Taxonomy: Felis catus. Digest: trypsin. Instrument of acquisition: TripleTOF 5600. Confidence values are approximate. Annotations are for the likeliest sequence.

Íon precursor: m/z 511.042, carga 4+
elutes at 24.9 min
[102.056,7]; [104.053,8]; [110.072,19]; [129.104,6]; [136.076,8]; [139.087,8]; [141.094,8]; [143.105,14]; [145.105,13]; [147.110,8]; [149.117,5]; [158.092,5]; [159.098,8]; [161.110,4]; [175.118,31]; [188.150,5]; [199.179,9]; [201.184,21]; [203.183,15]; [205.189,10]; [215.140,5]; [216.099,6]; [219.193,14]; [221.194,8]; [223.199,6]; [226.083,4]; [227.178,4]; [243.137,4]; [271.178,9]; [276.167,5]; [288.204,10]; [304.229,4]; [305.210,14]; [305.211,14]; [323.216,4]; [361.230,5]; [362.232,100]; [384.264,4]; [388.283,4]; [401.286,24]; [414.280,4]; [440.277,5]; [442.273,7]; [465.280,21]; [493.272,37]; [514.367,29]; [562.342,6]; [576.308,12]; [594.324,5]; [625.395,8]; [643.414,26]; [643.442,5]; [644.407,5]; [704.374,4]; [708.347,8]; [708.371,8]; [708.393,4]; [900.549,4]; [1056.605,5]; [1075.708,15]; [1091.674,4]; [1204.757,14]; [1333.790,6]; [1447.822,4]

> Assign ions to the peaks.
imm M: 104.05
y1-NH3+: 158.09
y1+: 175.12
internal-TN: 216.10
y2-NH3+: 271.18
y2+: 288.20
whole tag: 305.21
b1+: 362.23
y3-NH3+: 384.26
y3+: 401.29
a2+: 465.28
b2+: 493.27
y4+: 514.37
b3-H2O+: 576.31
b3+: 594.32
y5-H2O+: 625.40
y5+: 643.41
b4+: 708.37
y6+: 1075.71
y7+: 1204.76
y8+: 1333.79
y9+: 1447.82

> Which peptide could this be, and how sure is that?
[+304.2054]-GMTNEEK[+304.2054]EILIR
Assignment confidence: 99%
Also possible: nothing close

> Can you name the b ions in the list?
b1, b2, b3 and b4.